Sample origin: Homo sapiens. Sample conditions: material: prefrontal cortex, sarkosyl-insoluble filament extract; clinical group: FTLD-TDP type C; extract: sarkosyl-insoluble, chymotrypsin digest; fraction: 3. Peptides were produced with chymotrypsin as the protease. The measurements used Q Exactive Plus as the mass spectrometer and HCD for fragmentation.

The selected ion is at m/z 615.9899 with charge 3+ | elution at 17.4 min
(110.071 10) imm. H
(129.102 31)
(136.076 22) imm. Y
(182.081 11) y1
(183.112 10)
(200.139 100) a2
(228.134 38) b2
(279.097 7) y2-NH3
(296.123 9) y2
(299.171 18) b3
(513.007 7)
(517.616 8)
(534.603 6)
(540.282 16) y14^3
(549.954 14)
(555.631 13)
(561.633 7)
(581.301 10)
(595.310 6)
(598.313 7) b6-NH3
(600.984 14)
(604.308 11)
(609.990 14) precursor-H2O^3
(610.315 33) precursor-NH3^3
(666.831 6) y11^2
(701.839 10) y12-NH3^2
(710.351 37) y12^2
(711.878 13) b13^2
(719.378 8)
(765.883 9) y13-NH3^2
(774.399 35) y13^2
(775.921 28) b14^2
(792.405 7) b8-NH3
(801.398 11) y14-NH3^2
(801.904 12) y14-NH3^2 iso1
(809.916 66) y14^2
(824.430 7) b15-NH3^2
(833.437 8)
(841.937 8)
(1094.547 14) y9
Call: NLAKSTHGQLRTDKNY
Posterior probability: 99%
Modifications: none
Chemical formula: C78H128N26O26
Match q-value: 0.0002
Protein: Deubiquitinating protein VCPIP1 (VCPIP1, Q96JH7)
Taxon: Homo sapiens
Precursor neutral mass: 1844.948 Da